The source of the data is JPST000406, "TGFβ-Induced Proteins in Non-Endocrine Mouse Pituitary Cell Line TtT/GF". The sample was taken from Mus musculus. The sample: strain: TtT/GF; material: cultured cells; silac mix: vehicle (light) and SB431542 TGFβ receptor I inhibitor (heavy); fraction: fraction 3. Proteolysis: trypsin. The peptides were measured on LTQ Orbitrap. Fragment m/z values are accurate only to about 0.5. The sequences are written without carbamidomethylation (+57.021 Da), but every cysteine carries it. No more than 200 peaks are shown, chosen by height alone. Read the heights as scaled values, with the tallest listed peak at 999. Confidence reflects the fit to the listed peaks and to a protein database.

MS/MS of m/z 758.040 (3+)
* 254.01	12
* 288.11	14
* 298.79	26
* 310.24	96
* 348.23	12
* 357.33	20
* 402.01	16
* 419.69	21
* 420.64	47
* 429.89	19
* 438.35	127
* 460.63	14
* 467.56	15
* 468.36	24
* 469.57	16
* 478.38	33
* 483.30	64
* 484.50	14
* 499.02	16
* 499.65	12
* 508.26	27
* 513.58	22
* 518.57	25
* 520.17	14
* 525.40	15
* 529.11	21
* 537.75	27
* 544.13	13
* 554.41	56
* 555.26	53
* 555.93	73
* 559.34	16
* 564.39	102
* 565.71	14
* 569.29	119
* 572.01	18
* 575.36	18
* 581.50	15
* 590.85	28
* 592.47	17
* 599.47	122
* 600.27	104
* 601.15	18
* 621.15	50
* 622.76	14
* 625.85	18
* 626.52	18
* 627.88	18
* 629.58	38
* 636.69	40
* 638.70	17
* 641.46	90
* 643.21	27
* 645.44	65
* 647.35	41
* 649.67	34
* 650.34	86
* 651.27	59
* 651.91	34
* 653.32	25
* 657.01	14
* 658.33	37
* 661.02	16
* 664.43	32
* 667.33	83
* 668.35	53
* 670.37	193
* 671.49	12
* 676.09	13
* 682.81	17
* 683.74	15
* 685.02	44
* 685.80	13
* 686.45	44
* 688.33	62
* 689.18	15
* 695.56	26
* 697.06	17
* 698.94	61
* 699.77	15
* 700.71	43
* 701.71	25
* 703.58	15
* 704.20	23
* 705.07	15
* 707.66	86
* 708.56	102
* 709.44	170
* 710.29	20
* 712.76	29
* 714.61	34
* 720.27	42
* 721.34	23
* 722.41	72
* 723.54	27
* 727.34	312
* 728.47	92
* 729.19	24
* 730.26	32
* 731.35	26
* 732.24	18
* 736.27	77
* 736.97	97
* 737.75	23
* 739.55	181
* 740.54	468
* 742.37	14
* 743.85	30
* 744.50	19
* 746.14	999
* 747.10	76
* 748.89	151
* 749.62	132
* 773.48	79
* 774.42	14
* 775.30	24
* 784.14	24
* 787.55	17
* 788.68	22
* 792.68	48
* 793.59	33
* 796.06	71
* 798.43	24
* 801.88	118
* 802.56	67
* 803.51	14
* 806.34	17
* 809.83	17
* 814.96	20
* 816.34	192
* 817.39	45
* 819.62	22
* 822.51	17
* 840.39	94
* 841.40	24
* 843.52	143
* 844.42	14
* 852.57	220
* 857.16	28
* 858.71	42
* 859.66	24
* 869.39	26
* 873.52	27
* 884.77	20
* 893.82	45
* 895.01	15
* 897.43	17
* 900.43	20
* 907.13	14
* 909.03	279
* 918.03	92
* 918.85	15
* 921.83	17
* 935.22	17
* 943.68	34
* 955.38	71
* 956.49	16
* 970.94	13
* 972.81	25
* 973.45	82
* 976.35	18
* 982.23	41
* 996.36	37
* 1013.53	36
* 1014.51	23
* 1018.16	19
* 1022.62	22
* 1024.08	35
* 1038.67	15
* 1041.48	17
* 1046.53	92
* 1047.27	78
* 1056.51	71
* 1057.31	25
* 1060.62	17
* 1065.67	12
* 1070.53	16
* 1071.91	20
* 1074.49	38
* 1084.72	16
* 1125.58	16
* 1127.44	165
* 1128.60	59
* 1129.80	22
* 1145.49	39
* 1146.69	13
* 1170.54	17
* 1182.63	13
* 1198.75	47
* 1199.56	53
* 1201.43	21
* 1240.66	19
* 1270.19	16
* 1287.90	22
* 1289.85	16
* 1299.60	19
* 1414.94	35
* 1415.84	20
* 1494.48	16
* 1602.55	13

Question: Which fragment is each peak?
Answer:
mz,ion
310.24,y2
438.35,y3
569.29,y4
670.37,y5
727.34,y6
973.45,y8
1074.49,y9
1145.49,y10
468.36,b5
688.33,b7
816.34,b8
1198.75,b12
650.34,b13(2+)
707.66,b14(2+)
801.88,b16(2+)
852.57,b17(2+)
918.03,b18(2+)
1046.53,b20(2+)
709.44,y6-18
840.39,y7-18
955.38,y8-18
1056.51,y9-18
798.43,b8-18
641.46,b13-18(2+)
843.52,b17-18(2+)
909.03,b18-18(2+)
564.39,b11(2+) or y10-18(2+)
1127.44,b11 or y10-18
671.49,y5 13C
689.18,b7 13C
710.29,y6-18 13C
728.47,y6 13C
817.39,b8 13C
956.49,y8-18 13C
1057.31,y9-18 13C
1146.69,y10 13C

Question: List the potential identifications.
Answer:
1. IPSAVGYQPTLATDMGTMQER[+6.0201] (confidence 99%)

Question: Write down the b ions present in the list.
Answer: b5, b7, b8, b12, b13, b14, b16, b17, b18 and b20.

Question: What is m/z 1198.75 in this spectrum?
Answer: Assignment for m/z 1198.75: b12, i.e. the first 12 residues (IPSAVGYQPTLA), charge 1+.